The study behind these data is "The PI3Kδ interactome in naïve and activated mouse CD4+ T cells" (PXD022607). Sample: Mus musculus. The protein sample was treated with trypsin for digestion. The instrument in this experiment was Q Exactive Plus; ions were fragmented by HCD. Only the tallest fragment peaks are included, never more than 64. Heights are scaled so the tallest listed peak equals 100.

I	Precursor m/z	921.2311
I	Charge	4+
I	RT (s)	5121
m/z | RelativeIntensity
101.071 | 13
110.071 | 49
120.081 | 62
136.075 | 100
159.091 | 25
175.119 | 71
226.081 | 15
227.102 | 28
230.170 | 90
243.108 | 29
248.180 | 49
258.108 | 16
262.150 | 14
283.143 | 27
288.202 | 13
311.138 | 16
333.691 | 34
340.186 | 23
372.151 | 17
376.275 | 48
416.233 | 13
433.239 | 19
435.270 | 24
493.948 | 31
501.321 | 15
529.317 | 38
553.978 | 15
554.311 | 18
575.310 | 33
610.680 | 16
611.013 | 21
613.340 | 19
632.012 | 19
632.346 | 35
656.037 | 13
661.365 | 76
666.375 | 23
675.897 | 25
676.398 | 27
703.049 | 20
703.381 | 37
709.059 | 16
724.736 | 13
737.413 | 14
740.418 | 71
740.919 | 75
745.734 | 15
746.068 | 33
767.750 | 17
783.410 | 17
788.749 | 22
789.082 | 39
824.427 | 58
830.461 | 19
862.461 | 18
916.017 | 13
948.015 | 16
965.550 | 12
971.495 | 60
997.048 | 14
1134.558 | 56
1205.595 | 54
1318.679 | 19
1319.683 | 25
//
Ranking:
1. (tmt)-EGIHAQQK(tmt)EPM(ox)IGVNQELAYFYPELFR	0.99
Mods: a TMT 6/10/11-plex tag on the N-terminus, a TMT 6/10/11-plex tag on K8 and oxidation on M11
Molecular formula: C163[13C]8H259N39[15N]2O47S
Calculated mass: 3680.9067 Da
Mass error: -3.1 ppm
Bonds covered: 20 of 26
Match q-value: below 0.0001
Residues whose order the peaks leave open: E1-G2, Q7-K8, P10-M11, I12-G13, P23-E24, L25-F26
Annotated peaks:
m/z 101.071: imm(Q)
m/z 110.071: imm(H)
m/z 120.081: imm(F)
m/z 136.075: imm(Y)
m/z 175.119: y_1
m/z 227.102: int EP
m/z 230.170: intact tag
m/z 243.108: int NQ
m/z 258.108: int QE
m/z 283.143: int YF-CO
m/z 311.138: int YF
m/z 333.691: b_4++
m/z 340.186: int PEL
m/z 372.151: int NQE
m/z 416.233: b_2
m/z 433.239: b_6++
m/z 435.270: y_3
m/z 493.948: b_9+++
m/z 501.321: a_3
m/z 529.317: b_3
m/z 575.310: b_11+++
m/z 632.012: b_13+++
m/z 632.346: b_13+++ iso1
m/z 661.365: y_5
m/z 666.375: b_4
m/z 675.897: b_8++
m/z 676.398: b_8++ iso1
m/z 703.049: b_15+++
m/z 703.381: b_15+++ iso1
m/z 737.413: b_5
m/z 740.418: b_9++
m/z 740.919: b_9++ iso1
m/z 745.734: b_16+++
m/z 746.068: b_16+++ iso1
m/z 788.749: b_17+++
m/z 789.082: b_17+++ iso1
m/z 824.427: y_6
m/z 862.461: b_11++
m/z 971.495: y_7
m/z 997.048: b_14++
m/z 1134.558: y_8
m/z 1205.595: y_9
m/z 1318.679: y_10
m/z 1319.683: y_10 iso1